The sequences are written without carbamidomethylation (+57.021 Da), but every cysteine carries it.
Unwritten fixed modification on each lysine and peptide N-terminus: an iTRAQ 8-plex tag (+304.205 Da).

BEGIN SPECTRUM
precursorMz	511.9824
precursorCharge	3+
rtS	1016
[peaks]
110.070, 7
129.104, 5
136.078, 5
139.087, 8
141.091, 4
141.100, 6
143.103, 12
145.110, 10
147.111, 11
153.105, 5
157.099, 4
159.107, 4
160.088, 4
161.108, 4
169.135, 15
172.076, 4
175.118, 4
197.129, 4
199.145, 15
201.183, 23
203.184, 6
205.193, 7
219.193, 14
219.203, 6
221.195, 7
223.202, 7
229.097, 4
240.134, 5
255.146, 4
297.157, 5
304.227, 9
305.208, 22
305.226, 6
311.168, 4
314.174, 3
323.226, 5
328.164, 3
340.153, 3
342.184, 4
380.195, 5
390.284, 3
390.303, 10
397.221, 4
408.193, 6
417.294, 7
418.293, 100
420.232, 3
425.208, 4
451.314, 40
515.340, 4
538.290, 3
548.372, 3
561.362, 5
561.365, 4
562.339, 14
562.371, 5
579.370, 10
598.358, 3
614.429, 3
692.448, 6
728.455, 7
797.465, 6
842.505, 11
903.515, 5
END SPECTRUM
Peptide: IPVGGNLQK (near certain)
PTMs: only the fixed ones | Share of listed intensity explained: 45% | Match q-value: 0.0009 | Observed mass: 1532.925 Da | Stretches of unproven order: none
Assignments: [(305.208, "whole tag"), (311.168, "PVGG internal"), (390.303, "a1"), (418.293, "b1"), (425.208, "PVGGN internal"), (451.314, "y1"), (515.340, "b2"), (538.290, "PVGGNL internal"), (561.362, "y2-H2O"), (562.339, "y2-NH3"), (579.370, "y2"), (614.429, "b3"), (692.448, "y3"), (728.455, "b5"), (842.505, "b6"), (903.515, "y6-NH3")]

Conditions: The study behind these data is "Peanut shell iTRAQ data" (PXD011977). Taxon: Arachis hypogaea. Sample details: run type: fraction series; material: shell; extract: high-pH reversed-phase peptide fraction; itraq channels: mixed treatment conditions. The protein sample was treated with trypsin for digestion. Instrument of acquisition: TripleTOF 5600.